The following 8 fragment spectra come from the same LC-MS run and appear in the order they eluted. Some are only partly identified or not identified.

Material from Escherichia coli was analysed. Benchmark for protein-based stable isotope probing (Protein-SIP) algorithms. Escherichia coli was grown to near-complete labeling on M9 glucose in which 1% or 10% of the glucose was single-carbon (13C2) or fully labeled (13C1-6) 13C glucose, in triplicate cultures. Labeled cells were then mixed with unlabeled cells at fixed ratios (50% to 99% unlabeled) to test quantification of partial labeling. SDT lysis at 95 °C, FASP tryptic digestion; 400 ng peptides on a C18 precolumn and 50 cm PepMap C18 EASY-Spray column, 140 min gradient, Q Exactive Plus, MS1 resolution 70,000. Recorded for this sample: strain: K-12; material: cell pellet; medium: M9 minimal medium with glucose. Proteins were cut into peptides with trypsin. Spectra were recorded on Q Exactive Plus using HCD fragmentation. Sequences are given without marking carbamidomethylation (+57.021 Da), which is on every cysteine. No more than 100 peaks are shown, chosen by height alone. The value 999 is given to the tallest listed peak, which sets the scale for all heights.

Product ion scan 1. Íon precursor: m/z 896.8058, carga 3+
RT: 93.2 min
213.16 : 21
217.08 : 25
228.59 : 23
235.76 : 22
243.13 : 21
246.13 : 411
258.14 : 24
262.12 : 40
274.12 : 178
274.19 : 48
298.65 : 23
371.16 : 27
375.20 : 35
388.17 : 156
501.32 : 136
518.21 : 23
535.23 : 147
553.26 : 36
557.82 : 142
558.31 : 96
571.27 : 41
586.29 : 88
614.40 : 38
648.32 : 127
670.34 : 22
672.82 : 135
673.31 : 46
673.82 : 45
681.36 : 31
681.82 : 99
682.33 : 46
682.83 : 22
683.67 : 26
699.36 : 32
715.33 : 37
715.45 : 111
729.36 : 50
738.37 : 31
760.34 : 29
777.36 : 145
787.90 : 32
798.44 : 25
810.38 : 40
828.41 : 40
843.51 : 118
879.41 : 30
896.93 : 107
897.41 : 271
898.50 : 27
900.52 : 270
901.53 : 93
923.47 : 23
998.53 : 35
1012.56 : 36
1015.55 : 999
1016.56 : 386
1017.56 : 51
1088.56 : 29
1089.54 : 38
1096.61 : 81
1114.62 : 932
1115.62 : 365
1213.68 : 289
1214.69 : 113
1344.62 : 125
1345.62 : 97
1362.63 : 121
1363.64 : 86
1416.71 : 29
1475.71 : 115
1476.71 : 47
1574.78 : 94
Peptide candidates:
1) CINFLEKPSEGSIVVN[Deamidated]GQTINLVR (prob. 0.99)
Peak assignments: 274.19 is y2 | 501.32 is y4 | 614.40 is y5 | 715.45 is y6 | 843.51 is y7 | 900.52 is y8 | 1015.55 is y9 | 1114.62 is y10 | 557.82 is y10 2+ | 1213.68 is y11 | 274.12 is b2 | 388.17 is b3 | 535.23 is b4 | 648.32 is b5 | 777.36 is b6 | 1089.54 is b9 | 1362.63 is b12 | 681.82 is b12 2+ | 1475.71 is b13 | 738.37 is b13 2+ | 1574.78 is b14 | 787.90 is b14 2+ | 998.53 is y9-NH3 | 1096.61 is y10-H2O | 518.21 is b4-NH3 | 760.34 is b6-NH3 | 1344.62 is b12-H2O | 672.82 is b12-H2O 2+ | 729.36 is b13-H2O 2+ | 246.13 is a2 | 213.16 is int IV | 243.13 is int LE | 258.14 is int EK | 262.12 is int NF | 371.16 is int PSEG | 375.20 is int INF | 571.27 is int PSEGSI | 558.31 is y10 2+ M+1 | 673.31 is b12-H2O 2+ M+1 | 673.82 is b12-H2O 2+ M+2 | 682.33 is b12 2+ M+1 | 682.83 is b12 2+ M+2 | 901.53 is y8 M+1 | 1016.56 is y9 M+1 | 1017.56 is y9 M+2 | 1115.62 is y10 M+1 | 1214.69 is y11 M+1 | 1345.62 is b12-H2O M+1 | 1363.64 is b12 M+1 | 1476.71 is b13 M+1

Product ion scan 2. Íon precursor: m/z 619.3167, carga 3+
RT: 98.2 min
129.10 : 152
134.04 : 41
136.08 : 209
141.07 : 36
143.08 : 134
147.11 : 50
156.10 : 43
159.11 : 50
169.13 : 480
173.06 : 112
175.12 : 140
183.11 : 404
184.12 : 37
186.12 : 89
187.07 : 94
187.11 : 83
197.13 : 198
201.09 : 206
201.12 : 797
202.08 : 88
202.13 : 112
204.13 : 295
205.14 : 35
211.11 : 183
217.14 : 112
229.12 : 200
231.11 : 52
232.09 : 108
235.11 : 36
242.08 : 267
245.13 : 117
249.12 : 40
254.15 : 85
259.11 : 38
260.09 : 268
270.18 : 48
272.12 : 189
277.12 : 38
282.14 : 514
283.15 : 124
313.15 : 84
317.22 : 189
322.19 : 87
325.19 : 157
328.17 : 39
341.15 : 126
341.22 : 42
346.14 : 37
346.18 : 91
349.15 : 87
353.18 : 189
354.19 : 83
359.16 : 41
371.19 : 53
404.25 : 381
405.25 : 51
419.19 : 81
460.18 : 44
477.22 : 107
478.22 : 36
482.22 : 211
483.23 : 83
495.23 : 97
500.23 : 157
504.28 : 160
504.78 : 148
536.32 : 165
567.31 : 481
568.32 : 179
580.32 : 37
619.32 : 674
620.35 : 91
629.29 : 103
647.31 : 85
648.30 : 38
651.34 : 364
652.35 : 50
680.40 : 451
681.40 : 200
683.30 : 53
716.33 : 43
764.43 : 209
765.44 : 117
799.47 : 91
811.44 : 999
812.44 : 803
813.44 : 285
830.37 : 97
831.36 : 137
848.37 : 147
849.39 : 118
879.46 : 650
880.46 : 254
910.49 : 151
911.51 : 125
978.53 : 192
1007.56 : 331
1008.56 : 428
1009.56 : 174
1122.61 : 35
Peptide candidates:
1) EVAAEFSNPVMLYSIGK selected as M+1 (prob. 0.99)
Peak assignments: 147.11 is y1 | 204.13 is y2 | 317.22 is y3 | 159.11 is y3 2+ | 404.25 is y4 | 567.31 is y5 | 680.40 is y6 | 811.44 is y7 | 1007.56 is y9 | 504.28 is y9 2+ | 229.12 is b2 | 371.19 is b4 | 500.23 is b5 | 647.31 is b6 | 848.37 is b8 | 129.10 is y1-H2O | 186.12 is y2-H2O | 187.11 is y2-NH3 | 211.11 is b2-H2O | 282.14 is b3-H2O | 353.18 is b4-H2O | 482.22 is b5-H2O | 629.29 is b6-H2O | 716.33 is b7-H2O | 830.37 is b8-H2O | 201.12 is a2 | 143.08 is int AA | 169.13 is int PV-CO | 197.13 is int PV | 201.09 is int AE | 202.08 is int SN | 217.14 is int ML-CO | 235.11 is int FS | 245.13 is int ML | 249.12 is int EF-CO | 259.11 is int EF-H2O | 272.12 is int AAE | 277.12 is int EF | 328.17 is int PVM | 349.15 is int FSN | 419.19 is int AAEF | 495.23 is int MLYS | 136.08 is imm(Y) | 202.13 is a2 M+1 | 205.14 is y2 M+1 | 283.15 is b3-H2O M+1 | 354.19 is b4-H2O M+1 | 405.25 is y4 M+1 | 483.23 is b5-H2O M+1 | 504.78 is y9 2+ M+1 | 568.32 is y5 M+1 | 681.40 is y6 M+1 | 812.44 is y7 M+1 | 813.44 is y7 M+2 | 1008.56 is y9 M+1 | 1009.56 is y9 M+2

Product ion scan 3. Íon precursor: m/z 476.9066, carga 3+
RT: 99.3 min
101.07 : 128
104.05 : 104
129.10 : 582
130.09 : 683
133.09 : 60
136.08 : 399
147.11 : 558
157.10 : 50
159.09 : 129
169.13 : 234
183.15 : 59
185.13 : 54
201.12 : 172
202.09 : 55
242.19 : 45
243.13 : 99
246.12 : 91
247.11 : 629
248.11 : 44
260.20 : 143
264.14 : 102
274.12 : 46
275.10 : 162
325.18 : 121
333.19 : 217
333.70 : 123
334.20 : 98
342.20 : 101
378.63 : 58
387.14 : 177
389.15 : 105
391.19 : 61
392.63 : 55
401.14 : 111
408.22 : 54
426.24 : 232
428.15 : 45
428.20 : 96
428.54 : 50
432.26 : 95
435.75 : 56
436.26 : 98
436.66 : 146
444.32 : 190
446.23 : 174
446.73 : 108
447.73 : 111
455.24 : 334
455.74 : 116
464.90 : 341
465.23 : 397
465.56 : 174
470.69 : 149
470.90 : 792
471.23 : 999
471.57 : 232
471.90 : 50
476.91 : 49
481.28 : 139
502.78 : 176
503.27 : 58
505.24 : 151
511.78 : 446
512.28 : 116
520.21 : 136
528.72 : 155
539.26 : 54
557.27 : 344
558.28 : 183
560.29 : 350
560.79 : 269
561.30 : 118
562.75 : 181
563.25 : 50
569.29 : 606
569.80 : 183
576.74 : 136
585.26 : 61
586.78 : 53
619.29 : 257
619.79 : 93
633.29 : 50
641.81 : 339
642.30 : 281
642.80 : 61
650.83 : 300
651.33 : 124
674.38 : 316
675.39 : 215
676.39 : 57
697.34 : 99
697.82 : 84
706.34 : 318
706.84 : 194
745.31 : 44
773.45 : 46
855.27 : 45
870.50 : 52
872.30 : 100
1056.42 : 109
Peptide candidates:
1) QYDINEAIALLK plus a calcium ion in place of two protons (+37.947 Da), site not determined (prob. 0.90)
Peak assignments: 147.11 is y1 | 260.20 is y2 | 444.32 is y4 | 455.24 is y8 2+ | 511.78 is y9 2+ | 569.29 is y10 2+ | 650.83 is y11 2+ | 872.30 is b7 | 1056.42 is b9 | 129.10 is y1-H2O | 130.09 is y1-NH3 | 242.19 is y2-H2O | 446.23 is y8-H2O 2+ | 446.73 is y8-NH3 2+ | 502.78 is y9-H2O 2+ | 503.27 is y9-NH3 2+ | 560.29 is y10-H2O 2+ | 274.12 is b2-H2O | 275.10 is b2-NH3 | 389.15 is b3-H2O | 101.07 is a1 | 264.14 is a2 | 470.90 is precursor-H2O 3+ | 471.23 is precursor-NH3 3+ | 476.91 is precursor 3+ | 185.13 is int AI | 136.08 is imm(Y) | 455.74 is y8 2+ M+1 | 471.57 is precursor-NH3 3+ M+1 | 471.90 is precursor-NH3 3+ M+2 | 512.28 is y9 2+ M+1 | 560.79 is y10-H2O 2+ M+1 | 569.80 is y10 2+ M+1 | 651.33 is y11 2+ M+1

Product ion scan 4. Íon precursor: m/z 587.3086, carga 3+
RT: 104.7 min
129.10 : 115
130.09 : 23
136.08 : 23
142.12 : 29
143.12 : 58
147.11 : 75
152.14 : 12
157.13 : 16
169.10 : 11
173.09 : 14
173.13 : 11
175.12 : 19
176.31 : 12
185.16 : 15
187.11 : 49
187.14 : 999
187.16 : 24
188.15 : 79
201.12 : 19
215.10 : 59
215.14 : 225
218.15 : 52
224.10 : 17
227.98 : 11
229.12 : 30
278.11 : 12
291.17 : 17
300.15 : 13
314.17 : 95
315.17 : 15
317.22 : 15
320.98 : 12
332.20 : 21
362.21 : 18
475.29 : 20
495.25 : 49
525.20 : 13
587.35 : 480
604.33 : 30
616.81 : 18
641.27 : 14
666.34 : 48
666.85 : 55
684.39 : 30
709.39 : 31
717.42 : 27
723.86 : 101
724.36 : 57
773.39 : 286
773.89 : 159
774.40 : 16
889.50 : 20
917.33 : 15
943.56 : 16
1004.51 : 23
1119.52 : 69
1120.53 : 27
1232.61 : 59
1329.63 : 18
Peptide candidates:
1) TIVDVLDATTTLYNAK + a sodium ion in place of a proton (+21.982 Da) (site open) (prob. 0.90)
Peak assignments: 147.11 is y1 | 218.15 is y2 | 332.20 is y3 | 495.25 is y4 | 709.39 is y6 | 1119.52 is y10 | 1232.61 is y11 | 616.81 is y11 2+ | 666.34 is y12 2+ | 723.86 is y13 2+ | 773.39 is y14 2+ | 215.14 is b2 | 129.10 is y1-H2O | 130.09 is y1-NH3 | 201.12 is y2-NH3 | 315.17 is y3-NH3 | 187.14 is a2 | 173.09 is int AT | 187.11 is int VD-CO | 215.10 is int VD | 278.11 is int YN | 314.17 is int VDV | 136.08 is imm(Y) | 188.15 is a2 M+1 | 666.85 is y12 2+ M+1 | 724.36 is y13 2+ M+1 | 773.89 is y14 2+ M+1 | 774.40 is y14 2+ M+2

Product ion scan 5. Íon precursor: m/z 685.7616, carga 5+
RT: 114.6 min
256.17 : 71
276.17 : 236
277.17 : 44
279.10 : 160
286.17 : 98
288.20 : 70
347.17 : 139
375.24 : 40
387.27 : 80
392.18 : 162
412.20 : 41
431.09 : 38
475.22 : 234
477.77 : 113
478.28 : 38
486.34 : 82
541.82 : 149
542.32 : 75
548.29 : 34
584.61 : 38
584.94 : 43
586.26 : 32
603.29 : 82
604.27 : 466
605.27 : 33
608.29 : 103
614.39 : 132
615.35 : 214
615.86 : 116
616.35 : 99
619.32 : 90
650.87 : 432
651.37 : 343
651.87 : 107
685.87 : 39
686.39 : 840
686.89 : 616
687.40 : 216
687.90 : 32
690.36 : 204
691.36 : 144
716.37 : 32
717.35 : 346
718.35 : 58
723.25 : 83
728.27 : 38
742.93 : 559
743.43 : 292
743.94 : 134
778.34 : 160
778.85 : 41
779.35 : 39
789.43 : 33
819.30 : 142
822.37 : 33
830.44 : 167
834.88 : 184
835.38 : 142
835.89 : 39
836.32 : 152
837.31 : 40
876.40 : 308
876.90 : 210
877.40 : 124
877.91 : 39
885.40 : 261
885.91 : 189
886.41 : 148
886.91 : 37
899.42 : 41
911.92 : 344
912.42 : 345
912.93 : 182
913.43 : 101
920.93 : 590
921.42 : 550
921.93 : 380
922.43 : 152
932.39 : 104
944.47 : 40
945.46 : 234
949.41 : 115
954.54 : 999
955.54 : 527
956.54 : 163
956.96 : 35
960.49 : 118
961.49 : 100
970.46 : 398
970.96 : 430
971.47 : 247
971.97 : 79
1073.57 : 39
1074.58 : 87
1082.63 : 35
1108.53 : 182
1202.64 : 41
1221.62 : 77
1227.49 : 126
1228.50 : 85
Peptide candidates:
1) GSMDAHEVNSLREEITAVLAAFKPQDQVVLR selected as M+1 (prob. 0.99)
Peak assignments: 288.20 is y2 | 387.27 is y3 | 486.34 is y4 | 614.39 is y5 | 954.54 is y8 | 477.77 is y8 2+ | 1082.63 is y9 | 541.82 is y9 2+ | 615.35 is y10 2+ | 650.87 is y11 2+ | 742.93 is y13 2+ | 728.27 is b7 | 778.34 is b14 2+ | 834.88 is b15 2+ | 885.40 is b16 2+ | 920.93 is b17 2+ | 970.46 is b18 2+ | 876.40 is b16-H2O 2+ | 911.92 is b17-H2O 2+ | 256.17 is int LAA | 276.17 is int FK | 286.17 is int ITA | 277.17 is int FK M+1 | 478.28 is y8 2+ M+1 | 542.32 is y9 2+ M+1 | 651.37 is y11 2+ M+1 | 651.87 is y11 2+ M+2 | 743.43 is y13 2+ M+1 | 743.94 is y13 2+ M+2 | 778.85 is b14 2+ M+1 | 779.35 is b14 2+ M+2 | 876.90 is b16-H2O 2+ M+1 | 877.40 is b16-H2O 2+ M+2 | 885.91 is b16 2+ M+1 | 886.41 is b16 2+ M+2 | 886.91 is b16 2+ M+3 | 912.42 is b17-H2O 2+ M+1 | 912.93 is b17-H2O 2+ M+2 | 913.43 is b17-H2O 2+ M+3 | 921.42 is b17 2+ M+1 | 921.93 is b17 2+ M+2 | 922.43 is b17 2+ M+3 | 955.54 is y8 M+1 | 956.54 is y8 M+2 | 970.96 is b18 2+ M+1 | 971.47 is b18 2+ M+2 | 971.97 is b18 2+ M+3

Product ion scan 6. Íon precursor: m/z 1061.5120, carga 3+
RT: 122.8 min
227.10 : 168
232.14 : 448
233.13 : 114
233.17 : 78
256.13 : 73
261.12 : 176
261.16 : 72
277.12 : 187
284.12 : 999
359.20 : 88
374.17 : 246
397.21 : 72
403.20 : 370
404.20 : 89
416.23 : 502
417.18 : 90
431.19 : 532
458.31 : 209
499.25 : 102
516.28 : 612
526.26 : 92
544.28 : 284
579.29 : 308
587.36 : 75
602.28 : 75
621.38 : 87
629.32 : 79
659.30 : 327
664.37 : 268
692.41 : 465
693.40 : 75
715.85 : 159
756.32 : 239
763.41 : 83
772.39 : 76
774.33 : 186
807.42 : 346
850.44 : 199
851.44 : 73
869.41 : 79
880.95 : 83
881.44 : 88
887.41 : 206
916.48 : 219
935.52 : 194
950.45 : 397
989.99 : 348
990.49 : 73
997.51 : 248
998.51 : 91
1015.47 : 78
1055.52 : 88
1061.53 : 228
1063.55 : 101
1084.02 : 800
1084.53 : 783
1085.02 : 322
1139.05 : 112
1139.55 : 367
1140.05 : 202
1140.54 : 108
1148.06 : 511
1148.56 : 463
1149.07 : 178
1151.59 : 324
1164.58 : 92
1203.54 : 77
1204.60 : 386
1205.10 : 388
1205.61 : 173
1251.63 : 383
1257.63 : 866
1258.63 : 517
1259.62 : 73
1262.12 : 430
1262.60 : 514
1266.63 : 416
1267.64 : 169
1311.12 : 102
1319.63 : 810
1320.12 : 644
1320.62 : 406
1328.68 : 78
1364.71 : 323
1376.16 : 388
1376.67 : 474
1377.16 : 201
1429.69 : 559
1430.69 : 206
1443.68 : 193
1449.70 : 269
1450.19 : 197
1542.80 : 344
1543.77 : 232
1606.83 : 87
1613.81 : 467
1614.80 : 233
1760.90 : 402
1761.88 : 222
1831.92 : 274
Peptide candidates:
1) GPEFLDDLQGMFAFALYDSEKDAYLIGR selected as M+1 (prob. 0.99)
Peak assignments: 232.14 is y2 | 458.31 is y4 | 621.38 is y5 | 692.41 is y6 | 807.42 is y7 | 935.52 is y8 | 1151.59 is y10 | 1266.63 is y11 | 1429.69 is y12 | 1542.80 is y13 | 1613.81 is y14 | 1760.90 is y15 | 880.95 is y15 2+ | 1831.92 is y16 | 916.48 is y16 2+ | 989.99 is y17 2+ | 1055.52 is y18 2+ | 1084.02 is y19 2+ | 1148.06 is y20 2+ | 1204.60 is y21 2+ | 1262.12 is y22 2+ | 1319.63 is y23 2+ | 1376.16 is y24 2+ | 1449.70 is y25 2+ | 284.12 is b3 | 431.19 is b4 | 544.28 is b5 | 659.30 is b6 | 774.33 is b7 | 887.41 is b8 | 1015.47 is b9 | 1203.54 is b11 | 1139.05 is y20-H2O 2+ | 1139.55 is y20-NH3 2+ | 1311.12 is y23-NH3 2+ | 526.26 is b5-H2O | 756.32 is b7-H2O | 869.41 is b8-H2O | 256.13 is a3 | 403.20 is a4 | 516.28 is a5 | 227.10 is int PE | 233.17 is int FL-CO | 261.16 is int FL | 277.12 is int EF | 374.17 is int PEF | 602.28 is int PEFLD | 404.20 is a4 M+1 | 693.40 is y6 M+1 | 881.44 is y15 2+ M+1 | 990.49 is y17 2+ M+1 | 1084.53 is y19 2+ M+1 | 1085.02 is y19 2+ M+2 | 1140.05 is y20-NH3 2+ M+1 | 1148.56 is y20 2+ M+1 | 1149.07 is y20 2+ M+2 | 1205.10 is y21 2+ M+1 | 1205.61 is y21 2+ M+2 | 1267.64 is y11 M+1 | 1376.67 is y24 2+ M+1 | 1430.69 is y12 M+1 | 1450.19 is y25 2+ M+1 | 1614.80 is y14 M+1

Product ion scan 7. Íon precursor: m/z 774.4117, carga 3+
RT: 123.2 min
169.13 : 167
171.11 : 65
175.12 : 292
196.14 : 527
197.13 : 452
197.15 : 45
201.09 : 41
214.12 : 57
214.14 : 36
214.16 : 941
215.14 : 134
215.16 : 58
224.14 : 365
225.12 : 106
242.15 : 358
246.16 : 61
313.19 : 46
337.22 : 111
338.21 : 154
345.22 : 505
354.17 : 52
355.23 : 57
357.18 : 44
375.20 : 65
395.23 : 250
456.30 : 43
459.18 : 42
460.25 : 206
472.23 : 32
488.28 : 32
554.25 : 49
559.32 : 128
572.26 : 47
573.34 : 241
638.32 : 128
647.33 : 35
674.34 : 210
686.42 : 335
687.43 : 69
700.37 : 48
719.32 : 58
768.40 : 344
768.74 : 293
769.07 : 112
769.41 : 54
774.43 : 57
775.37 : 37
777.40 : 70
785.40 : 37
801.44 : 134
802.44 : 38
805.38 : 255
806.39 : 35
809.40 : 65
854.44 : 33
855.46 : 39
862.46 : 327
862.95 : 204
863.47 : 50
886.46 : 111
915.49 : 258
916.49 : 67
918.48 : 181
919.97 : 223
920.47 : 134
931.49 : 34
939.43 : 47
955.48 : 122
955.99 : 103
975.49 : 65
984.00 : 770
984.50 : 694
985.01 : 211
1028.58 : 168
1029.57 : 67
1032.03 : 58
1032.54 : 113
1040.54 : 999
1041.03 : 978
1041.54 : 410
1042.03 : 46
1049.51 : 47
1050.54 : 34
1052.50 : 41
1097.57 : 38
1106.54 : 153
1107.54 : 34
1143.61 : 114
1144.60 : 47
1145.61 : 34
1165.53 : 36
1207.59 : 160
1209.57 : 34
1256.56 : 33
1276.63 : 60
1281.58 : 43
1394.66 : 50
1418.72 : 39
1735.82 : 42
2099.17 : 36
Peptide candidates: no reliable match

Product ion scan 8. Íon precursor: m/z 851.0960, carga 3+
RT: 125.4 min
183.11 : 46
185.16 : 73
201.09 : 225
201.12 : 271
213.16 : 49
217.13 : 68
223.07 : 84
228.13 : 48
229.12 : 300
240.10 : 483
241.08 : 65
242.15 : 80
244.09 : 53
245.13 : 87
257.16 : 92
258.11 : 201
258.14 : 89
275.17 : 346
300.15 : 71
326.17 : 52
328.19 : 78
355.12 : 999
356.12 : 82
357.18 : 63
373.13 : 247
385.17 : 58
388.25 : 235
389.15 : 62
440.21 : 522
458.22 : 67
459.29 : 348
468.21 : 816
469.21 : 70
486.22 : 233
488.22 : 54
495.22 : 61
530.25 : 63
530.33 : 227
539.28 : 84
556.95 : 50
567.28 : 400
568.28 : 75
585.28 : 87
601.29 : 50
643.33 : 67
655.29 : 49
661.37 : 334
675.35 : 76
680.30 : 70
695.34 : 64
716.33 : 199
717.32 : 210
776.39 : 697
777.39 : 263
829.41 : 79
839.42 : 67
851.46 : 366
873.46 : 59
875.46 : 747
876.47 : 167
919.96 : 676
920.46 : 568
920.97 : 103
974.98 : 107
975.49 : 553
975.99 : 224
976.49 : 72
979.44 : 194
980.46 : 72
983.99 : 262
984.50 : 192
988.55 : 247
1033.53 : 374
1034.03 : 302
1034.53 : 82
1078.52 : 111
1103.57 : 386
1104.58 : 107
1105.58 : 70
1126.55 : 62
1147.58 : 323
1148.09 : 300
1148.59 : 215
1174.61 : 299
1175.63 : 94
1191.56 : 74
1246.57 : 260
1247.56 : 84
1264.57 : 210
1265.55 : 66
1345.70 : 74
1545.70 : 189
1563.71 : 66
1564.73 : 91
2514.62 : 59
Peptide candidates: unknown